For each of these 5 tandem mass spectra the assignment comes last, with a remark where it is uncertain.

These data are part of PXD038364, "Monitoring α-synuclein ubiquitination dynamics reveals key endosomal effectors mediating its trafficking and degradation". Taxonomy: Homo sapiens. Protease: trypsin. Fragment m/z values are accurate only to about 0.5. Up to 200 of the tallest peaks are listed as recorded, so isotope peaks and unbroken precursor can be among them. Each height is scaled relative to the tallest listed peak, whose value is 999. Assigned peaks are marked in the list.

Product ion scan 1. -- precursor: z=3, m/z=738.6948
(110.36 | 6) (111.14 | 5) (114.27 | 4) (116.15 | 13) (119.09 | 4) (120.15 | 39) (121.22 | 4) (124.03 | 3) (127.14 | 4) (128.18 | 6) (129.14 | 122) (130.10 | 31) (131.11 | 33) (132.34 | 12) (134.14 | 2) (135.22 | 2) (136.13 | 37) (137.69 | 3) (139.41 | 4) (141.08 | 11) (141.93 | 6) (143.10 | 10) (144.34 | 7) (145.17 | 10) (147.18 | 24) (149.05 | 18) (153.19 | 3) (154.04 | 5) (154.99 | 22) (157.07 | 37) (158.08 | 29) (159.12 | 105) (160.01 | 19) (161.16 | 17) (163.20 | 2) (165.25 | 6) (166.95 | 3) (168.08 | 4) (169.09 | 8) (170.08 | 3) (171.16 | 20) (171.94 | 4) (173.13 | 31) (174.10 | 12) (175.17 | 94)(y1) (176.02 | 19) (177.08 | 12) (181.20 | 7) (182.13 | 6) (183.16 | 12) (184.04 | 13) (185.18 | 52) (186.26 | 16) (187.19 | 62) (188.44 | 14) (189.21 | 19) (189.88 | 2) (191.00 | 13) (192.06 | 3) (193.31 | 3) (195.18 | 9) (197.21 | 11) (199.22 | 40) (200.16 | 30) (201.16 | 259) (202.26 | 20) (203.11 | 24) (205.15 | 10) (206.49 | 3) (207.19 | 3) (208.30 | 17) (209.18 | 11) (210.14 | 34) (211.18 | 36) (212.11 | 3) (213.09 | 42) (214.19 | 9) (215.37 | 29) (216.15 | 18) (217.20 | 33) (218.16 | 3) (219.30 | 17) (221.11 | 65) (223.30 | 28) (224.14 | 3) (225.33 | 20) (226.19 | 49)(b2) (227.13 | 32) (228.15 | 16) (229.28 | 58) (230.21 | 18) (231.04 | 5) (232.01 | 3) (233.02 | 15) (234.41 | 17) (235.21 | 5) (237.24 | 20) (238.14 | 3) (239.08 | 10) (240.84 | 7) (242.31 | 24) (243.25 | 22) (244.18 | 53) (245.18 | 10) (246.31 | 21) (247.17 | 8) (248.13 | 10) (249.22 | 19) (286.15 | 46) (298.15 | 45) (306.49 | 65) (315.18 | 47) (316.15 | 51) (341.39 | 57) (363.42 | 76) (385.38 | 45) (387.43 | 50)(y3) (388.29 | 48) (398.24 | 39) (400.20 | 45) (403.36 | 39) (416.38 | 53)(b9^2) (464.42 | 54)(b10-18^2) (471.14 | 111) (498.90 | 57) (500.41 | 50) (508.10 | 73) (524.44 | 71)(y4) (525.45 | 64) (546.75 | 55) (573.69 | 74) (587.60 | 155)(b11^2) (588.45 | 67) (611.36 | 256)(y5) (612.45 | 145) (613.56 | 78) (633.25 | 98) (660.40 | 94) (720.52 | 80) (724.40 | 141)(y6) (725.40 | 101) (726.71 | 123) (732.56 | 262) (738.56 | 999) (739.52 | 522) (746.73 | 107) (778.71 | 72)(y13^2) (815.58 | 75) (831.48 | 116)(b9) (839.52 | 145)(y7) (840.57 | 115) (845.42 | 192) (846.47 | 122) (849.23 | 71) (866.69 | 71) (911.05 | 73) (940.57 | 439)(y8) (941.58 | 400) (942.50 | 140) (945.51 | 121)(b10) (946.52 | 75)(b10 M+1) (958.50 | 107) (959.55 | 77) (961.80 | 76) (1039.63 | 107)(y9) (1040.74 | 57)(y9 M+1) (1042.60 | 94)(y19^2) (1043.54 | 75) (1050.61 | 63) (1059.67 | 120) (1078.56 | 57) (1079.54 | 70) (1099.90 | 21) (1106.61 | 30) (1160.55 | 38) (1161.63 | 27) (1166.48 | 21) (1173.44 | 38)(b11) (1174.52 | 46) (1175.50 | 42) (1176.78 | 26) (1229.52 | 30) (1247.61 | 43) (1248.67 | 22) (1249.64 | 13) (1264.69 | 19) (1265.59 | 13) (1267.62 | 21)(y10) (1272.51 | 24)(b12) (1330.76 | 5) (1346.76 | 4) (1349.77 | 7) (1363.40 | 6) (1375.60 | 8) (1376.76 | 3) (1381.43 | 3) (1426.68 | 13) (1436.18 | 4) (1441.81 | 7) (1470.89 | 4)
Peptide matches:
1) KPTDGASSSNC[+125.0477]VTDISHLVR with an M+2 precursor, good, 90%
Neutral mass: 2213.063 Da (M+2 peak)

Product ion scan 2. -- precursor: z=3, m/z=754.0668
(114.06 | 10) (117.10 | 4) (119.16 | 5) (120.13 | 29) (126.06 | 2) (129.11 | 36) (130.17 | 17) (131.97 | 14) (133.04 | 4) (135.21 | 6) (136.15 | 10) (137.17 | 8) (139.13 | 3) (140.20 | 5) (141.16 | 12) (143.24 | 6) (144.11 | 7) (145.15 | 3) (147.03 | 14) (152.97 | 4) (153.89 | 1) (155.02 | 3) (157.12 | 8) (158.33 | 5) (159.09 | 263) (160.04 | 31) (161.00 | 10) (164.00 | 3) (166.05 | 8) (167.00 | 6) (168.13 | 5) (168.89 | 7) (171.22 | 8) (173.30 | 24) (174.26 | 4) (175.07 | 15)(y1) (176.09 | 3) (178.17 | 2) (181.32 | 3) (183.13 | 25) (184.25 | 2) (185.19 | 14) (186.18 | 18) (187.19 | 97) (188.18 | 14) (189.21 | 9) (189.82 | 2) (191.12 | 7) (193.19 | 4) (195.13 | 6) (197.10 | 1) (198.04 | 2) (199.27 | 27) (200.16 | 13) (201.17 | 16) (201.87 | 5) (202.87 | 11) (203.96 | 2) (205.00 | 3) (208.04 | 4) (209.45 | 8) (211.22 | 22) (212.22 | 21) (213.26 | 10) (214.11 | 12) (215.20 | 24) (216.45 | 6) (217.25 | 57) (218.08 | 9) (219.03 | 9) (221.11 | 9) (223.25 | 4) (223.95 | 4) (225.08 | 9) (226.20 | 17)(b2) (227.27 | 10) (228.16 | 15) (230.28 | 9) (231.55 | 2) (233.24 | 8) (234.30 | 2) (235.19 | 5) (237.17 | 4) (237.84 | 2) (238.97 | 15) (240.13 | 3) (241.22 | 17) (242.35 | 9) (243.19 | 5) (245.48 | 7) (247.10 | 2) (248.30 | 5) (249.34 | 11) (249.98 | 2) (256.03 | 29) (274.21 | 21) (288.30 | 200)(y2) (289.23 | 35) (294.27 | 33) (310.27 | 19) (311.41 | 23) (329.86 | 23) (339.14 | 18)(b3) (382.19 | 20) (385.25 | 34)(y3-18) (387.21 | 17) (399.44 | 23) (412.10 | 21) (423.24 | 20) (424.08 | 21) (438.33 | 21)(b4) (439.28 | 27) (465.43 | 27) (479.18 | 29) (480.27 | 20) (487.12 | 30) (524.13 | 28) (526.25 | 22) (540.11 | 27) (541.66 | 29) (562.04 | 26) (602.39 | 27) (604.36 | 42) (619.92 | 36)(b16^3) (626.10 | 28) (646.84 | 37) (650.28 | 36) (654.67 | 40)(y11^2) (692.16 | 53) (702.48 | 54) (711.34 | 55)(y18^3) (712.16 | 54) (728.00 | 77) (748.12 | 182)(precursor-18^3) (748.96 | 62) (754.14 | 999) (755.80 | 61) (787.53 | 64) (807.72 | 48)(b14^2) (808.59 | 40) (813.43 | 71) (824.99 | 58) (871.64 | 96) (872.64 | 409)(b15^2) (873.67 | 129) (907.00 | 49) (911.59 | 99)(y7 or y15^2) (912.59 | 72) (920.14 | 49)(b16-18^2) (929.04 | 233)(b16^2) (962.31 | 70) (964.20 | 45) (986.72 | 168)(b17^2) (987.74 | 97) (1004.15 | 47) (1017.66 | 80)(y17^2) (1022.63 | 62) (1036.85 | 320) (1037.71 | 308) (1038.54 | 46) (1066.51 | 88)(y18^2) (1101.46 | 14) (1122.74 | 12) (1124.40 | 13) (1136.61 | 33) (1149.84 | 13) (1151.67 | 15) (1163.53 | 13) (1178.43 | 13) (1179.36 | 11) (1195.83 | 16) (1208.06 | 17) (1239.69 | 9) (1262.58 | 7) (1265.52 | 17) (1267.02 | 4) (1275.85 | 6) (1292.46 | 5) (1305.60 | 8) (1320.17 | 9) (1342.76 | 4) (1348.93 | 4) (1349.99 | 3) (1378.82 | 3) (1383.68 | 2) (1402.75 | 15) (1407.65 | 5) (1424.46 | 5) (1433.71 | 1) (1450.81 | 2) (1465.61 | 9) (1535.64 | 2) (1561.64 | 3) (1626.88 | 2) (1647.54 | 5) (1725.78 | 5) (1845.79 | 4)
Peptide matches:
1) KPLVLC[+125.0477]GDLNVAHEEIDLR with an M+1 precursor, speculative, 35%
Neutral mass: 2259.179 Da (M+1 peak)

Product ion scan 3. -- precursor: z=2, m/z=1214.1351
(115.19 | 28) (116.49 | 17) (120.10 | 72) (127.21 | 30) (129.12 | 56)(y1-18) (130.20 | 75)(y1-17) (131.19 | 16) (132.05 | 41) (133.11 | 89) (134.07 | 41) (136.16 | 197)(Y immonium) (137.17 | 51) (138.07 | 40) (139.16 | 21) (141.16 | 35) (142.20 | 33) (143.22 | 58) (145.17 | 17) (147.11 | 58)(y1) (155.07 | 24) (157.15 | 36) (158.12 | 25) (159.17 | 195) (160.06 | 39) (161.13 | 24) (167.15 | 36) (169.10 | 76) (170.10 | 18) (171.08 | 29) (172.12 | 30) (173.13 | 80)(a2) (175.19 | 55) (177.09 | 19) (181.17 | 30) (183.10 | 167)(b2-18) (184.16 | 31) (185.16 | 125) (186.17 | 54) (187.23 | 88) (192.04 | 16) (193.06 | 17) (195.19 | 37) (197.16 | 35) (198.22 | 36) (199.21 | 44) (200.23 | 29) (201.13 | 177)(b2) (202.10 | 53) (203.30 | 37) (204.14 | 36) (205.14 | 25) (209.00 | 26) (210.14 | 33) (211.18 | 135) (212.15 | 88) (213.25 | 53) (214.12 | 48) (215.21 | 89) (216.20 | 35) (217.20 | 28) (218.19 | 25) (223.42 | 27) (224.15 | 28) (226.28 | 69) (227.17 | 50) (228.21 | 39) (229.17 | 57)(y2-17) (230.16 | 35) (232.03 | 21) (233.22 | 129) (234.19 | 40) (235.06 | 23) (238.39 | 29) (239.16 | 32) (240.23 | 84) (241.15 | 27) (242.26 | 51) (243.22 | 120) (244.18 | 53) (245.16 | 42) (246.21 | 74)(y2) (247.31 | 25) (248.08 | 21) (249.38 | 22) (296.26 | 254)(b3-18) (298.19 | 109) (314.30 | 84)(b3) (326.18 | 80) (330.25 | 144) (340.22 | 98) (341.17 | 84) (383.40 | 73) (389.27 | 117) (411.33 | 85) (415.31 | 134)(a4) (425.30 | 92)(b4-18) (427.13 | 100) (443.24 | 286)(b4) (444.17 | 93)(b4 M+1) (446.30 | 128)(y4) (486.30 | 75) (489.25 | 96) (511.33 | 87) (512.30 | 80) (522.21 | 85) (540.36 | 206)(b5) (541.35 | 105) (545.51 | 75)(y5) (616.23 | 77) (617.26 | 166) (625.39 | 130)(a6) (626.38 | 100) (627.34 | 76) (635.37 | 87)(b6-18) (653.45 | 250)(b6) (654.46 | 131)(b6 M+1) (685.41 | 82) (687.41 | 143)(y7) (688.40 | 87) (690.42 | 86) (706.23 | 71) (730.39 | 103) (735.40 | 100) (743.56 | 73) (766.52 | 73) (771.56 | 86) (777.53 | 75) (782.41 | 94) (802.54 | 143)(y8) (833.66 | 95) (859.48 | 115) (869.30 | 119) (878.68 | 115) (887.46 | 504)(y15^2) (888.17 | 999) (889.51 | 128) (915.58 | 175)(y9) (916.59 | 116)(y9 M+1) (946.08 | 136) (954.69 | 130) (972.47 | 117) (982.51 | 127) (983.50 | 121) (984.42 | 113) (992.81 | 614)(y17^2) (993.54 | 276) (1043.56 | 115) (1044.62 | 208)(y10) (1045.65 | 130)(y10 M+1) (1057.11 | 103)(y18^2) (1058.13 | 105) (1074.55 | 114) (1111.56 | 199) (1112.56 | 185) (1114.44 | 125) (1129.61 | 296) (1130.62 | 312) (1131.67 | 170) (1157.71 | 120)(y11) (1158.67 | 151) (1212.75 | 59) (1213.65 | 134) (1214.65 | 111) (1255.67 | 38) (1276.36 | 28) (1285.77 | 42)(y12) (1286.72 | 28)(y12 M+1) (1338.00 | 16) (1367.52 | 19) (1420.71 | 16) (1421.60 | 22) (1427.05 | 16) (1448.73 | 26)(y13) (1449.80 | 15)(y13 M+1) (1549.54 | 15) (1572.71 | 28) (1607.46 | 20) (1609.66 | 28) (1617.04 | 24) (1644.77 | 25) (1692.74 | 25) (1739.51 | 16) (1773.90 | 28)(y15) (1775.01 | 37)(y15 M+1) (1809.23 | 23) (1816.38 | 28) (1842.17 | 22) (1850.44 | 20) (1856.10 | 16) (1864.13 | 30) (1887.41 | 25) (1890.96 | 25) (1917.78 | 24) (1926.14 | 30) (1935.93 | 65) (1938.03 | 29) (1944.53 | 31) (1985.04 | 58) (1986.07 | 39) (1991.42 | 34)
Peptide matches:
1) LSLEPLPC[+125.0477]YQLELDAAVAEVK with an M+1 precursor, good, 90%
Neutral mass: 2426.256 Da (M+1 peak)

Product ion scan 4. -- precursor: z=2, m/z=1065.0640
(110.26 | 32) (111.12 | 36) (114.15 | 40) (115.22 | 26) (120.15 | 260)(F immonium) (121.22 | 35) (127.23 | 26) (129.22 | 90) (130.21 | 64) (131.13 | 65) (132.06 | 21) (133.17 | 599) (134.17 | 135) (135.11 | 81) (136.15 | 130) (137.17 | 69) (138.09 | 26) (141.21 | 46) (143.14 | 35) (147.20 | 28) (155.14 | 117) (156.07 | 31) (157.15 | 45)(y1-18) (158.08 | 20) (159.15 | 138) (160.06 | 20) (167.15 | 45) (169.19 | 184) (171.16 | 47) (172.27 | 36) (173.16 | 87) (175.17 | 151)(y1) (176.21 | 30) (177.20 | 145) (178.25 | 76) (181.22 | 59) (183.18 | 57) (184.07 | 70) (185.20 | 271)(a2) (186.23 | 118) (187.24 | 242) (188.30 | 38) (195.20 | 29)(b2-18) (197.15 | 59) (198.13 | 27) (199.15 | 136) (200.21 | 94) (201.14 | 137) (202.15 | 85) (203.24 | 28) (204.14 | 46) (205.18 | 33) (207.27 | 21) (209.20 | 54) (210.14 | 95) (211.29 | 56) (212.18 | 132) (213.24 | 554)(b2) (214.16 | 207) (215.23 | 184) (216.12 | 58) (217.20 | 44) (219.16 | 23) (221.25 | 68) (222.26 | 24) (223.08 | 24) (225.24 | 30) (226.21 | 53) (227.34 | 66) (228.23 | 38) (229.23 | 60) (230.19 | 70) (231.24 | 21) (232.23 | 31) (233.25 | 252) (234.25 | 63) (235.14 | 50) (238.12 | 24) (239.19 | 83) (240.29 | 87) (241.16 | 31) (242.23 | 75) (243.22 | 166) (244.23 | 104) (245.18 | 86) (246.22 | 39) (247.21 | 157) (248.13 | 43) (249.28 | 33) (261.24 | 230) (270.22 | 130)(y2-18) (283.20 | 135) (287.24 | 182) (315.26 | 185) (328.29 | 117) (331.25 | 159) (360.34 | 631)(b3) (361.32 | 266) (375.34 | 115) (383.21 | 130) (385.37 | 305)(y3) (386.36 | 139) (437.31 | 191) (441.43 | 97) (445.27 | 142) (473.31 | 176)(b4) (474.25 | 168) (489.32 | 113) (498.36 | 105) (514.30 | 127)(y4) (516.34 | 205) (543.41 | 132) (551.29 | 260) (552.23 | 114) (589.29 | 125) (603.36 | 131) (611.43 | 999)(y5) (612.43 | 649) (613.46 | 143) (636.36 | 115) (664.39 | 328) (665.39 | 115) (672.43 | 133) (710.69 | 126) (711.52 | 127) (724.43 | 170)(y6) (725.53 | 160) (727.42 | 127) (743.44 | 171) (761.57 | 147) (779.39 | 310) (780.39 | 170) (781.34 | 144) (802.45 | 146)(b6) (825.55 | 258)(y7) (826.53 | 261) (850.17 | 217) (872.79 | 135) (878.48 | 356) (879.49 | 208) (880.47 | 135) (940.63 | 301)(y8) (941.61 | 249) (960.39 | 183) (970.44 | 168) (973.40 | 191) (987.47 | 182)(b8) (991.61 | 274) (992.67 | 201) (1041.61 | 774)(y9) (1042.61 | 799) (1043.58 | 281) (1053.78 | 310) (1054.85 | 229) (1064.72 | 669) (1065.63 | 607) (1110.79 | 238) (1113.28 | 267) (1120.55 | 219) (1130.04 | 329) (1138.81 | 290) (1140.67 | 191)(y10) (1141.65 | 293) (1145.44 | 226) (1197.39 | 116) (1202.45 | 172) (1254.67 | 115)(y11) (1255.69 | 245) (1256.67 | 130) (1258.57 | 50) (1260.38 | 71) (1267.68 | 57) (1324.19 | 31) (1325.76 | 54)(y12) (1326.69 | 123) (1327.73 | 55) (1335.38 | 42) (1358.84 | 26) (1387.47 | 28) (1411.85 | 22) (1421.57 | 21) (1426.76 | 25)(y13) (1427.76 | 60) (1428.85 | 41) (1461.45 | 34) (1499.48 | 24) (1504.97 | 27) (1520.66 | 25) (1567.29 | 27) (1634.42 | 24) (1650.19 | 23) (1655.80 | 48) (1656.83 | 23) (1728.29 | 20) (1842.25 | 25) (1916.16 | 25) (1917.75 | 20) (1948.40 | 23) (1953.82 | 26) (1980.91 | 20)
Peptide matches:
1) VLFIC[+125.0477]TANVTDTIPEPLR with an M+2 precursor, good, 90%
Neutral mass: 2128.113 Da (M+2 peak)

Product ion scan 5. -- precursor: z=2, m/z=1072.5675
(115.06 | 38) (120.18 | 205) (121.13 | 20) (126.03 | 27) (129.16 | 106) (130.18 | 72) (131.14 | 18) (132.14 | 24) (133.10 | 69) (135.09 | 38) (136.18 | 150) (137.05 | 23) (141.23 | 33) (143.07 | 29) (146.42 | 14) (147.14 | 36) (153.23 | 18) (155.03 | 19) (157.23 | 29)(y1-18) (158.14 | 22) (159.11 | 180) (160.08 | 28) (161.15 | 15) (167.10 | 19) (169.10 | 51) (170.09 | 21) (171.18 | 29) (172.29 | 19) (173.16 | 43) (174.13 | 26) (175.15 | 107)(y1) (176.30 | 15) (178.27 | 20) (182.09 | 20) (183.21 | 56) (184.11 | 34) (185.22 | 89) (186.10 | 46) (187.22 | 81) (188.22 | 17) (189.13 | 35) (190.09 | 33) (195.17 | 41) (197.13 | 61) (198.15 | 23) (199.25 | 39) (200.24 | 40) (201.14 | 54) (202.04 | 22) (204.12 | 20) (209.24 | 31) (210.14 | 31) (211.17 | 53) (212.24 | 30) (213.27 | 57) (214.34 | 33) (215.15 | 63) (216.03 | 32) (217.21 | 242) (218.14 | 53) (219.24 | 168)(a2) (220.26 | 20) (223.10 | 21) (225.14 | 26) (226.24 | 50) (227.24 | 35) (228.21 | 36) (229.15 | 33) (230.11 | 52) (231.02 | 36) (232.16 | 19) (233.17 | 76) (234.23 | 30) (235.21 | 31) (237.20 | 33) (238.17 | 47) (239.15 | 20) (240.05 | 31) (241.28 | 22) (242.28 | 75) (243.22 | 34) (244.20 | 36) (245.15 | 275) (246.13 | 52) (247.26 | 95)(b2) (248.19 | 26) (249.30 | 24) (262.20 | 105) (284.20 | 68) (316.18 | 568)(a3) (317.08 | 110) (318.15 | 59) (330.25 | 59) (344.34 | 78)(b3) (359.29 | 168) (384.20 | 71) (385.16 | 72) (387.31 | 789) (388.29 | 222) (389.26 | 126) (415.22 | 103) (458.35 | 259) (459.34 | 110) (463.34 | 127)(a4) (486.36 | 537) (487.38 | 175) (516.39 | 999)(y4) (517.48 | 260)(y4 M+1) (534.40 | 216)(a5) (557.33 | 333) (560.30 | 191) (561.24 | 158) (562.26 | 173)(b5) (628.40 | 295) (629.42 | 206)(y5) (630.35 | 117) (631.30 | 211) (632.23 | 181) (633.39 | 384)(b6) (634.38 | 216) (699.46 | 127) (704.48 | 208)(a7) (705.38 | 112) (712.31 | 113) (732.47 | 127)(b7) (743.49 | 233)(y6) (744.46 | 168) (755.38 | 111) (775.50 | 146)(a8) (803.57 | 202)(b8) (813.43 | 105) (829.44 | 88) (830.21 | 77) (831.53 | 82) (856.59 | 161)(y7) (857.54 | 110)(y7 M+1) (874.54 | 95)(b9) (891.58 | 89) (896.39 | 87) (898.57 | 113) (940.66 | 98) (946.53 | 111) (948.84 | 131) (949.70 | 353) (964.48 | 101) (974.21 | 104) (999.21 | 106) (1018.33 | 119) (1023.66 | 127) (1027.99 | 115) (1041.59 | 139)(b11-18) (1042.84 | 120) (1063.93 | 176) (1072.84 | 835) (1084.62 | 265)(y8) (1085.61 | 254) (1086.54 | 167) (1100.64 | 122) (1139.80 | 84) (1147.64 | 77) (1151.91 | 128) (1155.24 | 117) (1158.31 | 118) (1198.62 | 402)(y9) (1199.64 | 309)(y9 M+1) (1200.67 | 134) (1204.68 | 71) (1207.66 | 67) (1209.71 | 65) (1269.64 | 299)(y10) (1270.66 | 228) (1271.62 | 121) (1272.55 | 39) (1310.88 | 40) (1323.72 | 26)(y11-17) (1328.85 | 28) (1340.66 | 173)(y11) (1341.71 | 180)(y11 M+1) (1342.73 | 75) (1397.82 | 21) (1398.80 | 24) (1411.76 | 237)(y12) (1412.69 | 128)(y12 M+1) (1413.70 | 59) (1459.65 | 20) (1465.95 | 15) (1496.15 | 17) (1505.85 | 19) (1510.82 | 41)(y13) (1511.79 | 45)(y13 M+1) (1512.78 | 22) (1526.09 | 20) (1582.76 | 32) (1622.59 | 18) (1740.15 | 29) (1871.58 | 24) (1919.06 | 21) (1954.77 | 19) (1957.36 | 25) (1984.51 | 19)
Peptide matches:
1) FVPFAAVAAANC[+125.0477]INIPLMR with an M+1 precursor, good, 90%
Neutral mass: 2143.120 Da (M+1 peak)